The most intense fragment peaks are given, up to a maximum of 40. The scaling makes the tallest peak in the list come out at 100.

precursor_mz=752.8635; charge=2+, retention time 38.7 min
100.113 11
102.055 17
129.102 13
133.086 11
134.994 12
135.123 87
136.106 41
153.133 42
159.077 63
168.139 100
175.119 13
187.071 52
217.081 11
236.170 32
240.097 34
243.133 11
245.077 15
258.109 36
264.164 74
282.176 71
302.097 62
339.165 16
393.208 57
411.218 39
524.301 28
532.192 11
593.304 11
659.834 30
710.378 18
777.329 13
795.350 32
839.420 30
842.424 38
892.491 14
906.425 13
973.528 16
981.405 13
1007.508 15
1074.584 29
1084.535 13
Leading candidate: DADETK[+6.0201]EWIEEK[+6.0201] - confident
Chemical formula: C52[13C]12H97N15O26
Calculated mass: 1503.7132 Da
Precursor error: -0.5 ppm
Matched intensity: 72%
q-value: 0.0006
Order not fixed by the main ion series: D1-A2
Identified fragments: [(153.133, "y1"), (282.176, "y2"), (411.218, "y3"), (524.301, "y4"), (710.378, "y5"), (839.420, "y6"), (973.528, "y7"), (1074.584, "y8"), (659.834, "y10^2"), (187.071, "b2"), (302.097, "b3"), (532.192, "b5"), (795.350, "b7"), (135.123, "y1-H2O"), (136.106, "y1-NH3"), (264.164, "y2-H2O"), (393.208, "y3-H2O"), (593.304, "y9-H2O^2"), (777.329, "b7-H2O"), (159.077, "a2"), (217.081, "int DE-CO"), (236.170, "int TK[+6.0201]"), (243.133, "int IE"), (245.077, "int DE"), (102.055, "imm E")]

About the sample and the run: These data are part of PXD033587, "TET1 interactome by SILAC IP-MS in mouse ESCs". Sample from Mus musculus. Digest: trypsin. Instrument and fragmentation method: LTQ Orbitrap Velos, HCD.